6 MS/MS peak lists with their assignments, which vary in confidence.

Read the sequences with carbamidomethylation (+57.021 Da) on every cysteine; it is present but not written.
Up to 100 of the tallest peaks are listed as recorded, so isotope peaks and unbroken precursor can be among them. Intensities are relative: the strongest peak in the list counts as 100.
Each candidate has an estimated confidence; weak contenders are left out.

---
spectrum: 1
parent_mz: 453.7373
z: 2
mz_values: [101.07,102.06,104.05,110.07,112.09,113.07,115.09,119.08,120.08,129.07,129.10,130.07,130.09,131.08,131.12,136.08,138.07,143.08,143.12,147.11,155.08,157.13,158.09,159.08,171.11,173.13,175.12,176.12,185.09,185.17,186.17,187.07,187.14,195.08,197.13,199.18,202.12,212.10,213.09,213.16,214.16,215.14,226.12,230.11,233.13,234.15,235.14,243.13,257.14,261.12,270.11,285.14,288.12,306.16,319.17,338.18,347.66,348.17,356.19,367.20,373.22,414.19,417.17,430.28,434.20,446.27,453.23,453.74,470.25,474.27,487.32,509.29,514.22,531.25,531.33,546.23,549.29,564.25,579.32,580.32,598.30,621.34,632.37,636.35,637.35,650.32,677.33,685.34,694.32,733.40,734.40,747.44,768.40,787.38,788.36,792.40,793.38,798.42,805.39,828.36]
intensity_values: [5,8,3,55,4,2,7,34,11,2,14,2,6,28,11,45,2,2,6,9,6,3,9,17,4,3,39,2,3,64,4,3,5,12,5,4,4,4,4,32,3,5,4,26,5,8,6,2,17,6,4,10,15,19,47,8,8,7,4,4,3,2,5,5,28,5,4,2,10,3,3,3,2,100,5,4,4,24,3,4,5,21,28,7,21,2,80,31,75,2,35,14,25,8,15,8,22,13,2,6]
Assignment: IVYPDGSR
Chance of being right: 95%
Precursor mass error: -0.7 ppm
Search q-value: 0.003
Explained peaks: imm R-NH3 (112.09); imm Y (136.08); y1-NH3 (158.09); y1 (175.12); y1 isotope (176.12); a2 (185.17); a2 isotope (186.17); b2 (213.16); b2 isotope (214.16); PDG internal (270.11); y3 (319.17); y6^2 (347.66); y6^2 isotope (348.17); y4-NH3 (417.17); y4 (434.20); prec^2 (453.74); y5-NH3 (514.22); y5 (531.25); y6 (694.32); y7 (793.38)

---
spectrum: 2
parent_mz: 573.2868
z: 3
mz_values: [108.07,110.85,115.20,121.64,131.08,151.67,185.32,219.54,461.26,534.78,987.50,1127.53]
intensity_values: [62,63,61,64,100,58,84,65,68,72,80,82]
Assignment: no reliable match

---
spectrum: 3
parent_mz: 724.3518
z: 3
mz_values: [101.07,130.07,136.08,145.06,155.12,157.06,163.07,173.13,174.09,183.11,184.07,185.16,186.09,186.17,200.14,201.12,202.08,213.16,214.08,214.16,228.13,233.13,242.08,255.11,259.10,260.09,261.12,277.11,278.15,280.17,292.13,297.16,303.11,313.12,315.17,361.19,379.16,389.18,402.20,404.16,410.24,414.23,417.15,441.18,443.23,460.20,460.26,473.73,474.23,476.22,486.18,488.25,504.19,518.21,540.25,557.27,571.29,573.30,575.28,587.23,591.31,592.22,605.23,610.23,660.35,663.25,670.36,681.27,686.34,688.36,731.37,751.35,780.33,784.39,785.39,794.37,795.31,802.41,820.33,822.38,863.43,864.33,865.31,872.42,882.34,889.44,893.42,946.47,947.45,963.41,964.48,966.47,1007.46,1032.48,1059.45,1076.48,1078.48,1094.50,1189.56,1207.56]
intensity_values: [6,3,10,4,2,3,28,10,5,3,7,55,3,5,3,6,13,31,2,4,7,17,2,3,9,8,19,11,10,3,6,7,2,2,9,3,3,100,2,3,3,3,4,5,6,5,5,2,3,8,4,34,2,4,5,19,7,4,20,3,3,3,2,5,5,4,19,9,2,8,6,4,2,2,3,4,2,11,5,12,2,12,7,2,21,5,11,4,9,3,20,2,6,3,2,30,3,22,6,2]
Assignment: no reliable match

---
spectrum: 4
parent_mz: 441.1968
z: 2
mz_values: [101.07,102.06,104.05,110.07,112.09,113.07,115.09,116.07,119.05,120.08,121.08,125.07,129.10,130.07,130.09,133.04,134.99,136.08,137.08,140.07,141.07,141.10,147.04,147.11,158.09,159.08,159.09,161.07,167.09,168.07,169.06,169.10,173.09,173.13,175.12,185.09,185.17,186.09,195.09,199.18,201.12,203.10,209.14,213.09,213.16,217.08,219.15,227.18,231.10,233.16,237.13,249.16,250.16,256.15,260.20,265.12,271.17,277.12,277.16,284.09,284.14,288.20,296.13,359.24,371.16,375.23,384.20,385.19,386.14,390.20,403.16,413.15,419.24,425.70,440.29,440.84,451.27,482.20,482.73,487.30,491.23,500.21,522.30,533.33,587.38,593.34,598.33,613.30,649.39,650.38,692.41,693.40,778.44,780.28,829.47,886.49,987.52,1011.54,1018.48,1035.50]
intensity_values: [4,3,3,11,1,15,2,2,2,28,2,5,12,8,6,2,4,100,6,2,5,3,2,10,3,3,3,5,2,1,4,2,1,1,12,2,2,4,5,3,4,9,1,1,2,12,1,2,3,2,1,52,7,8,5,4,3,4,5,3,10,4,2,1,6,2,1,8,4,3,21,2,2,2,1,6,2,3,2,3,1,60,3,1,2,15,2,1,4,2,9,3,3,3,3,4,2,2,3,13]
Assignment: unknown

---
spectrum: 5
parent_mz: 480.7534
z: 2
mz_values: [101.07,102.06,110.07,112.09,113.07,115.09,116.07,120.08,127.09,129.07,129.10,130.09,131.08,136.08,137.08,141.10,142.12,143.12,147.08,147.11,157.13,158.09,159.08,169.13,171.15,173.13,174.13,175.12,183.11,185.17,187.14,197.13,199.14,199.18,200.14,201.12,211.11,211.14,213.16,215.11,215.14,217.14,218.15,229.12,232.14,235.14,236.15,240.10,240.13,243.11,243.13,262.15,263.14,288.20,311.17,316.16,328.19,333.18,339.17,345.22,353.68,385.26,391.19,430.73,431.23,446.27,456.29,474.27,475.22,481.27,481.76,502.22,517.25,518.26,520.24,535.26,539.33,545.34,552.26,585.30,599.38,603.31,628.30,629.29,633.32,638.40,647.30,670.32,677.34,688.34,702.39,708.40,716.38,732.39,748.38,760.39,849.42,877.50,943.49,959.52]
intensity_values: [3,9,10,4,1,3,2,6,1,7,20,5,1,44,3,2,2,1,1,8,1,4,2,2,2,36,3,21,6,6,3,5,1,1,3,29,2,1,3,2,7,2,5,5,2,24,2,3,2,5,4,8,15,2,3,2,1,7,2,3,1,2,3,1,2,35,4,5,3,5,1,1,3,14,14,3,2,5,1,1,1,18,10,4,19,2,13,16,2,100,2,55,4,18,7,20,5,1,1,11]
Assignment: EVVIEESR
Chance of being right: 90%
Other contenders: SLLEGQDAK (5%)
Precursor mass error: -0.1 ppm
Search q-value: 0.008
Explained peaks, taking the likeliest candidate: a1 (102.06); imm R-NH3 (112.09); y1-NH3 (158.09); y1 (175.12); a2 (201.12); b2-H2O (211.11); b2 (229.12); y2 (262.15); y3 (391.19); y4-H2O (502.22); y4 (520.24); y5 (633.32); y6 (732.39)

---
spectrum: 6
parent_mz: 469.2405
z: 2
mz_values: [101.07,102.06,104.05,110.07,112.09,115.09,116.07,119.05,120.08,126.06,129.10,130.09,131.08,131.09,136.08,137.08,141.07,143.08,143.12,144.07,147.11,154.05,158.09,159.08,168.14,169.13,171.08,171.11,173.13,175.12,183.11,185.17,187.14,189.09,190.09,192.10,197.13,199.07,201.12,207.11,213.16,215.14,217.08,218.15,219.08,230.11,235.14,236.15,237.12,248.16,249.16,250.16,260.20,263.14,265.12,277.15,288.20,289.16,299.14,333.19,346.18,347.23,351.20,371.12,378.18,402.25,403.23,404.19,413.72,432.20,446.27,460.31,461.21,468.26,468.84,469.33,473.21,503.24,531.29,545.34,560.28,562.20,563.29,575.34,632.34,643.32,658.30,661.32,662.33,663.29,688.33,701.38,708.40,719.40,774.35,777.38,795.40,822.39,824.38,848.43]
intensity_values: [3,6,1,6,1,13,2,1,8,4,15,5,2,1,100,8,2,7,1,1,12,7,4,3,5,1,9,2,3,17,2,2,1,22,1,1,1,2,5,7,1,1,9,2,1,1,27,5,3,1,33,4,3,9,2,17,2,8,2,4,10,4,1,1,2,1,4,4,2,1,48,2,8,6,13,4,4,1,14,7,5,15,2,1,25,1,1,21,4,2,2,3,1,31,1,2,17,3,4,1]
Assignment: LYTVDGNR
Chance of being right: 98%
Precursor mass error: -0.1 ppm
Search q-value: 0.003
Explained peaks: imm R-NH3 (112.09); imm Y (136.08); imm Y isotope (137.08); y1-NH3 (158.09); y1 (175.12); a2 (249.16); a2 isotope (250.16); b2 (277.15); y2 (289.16); y3 (346.18); y7-NH3^2 (404.19); y4 (461.21); y5 (560.28); y6-H2O (643.32); y6 (661.32); y7 (824.38)

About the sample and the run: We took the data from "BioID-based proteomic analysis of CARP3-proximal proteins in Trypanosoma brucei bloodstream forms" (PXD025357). The sample was taken from Trypanosoma brucei. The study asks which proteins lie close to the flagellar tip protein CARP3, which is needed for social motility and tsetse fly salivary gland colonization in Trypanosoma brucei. The digest was prepared with trypsin. The mass spectrometer was Q Exactive. Fragments with a clear isotope pattern were recalculated as singly charged ions.